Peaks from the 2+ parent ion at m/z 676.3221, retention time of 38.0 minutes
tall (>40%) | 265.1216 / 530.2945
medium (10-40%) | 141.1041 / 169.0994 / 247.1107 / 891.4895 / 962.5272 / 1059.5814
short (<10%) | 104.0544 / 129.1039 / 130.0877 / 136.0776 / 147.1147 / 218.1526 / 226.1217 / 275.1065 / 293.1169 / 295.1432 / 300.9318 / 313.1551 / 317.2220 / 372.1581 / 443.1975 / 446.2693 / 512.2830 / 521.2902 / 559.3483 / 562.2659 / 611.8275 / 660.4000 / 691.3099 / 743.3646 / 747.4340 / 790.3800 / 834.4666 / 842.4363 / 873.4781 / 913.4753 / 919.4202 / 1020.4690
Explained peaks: 562.2659 -> y5; 691.3099 -> y6 +E; 919.4202 -> y8 +EV; 1020.4690 -> y9 +T; 790.3800 -> b7; 104.0544 -> Imm-M
Possible sequences:
- ISMTEVEGDNTR [probable]
Chemical formula: C53H90N16O23S
Calculated mass: 1350.6085 Da
Bonds covered: 4 of 11
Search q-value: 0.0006
Species: Carnobacterium maltaromaticum
Probably mixed in: EYPAGSSTLEVAK, charge 2, m/z 676.35; its peaks: 147.1147 -> y1; 218.1526 -> y2; 293.1169 -> b2; 317.2220 -> y3; 446.2693 -> y4; 559.3483 -> y5; 660.4000 -> y6; 747.4340 -> y7; 834.4666 -> y8; 891.4895 -> y9; 962.5272 -> y10; 1059.5814 -> y11

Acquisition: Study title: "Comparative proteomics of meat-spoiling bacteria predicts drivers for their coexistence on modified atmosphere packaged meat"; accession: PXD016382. Experimental condition: material: bacterial cells; medium: meat simulation medium; time: exponential growth phase. The digesting enzyme was trypsin. Mass spectrometer: Q Exactive HF-X. Fragmentation method: HCD.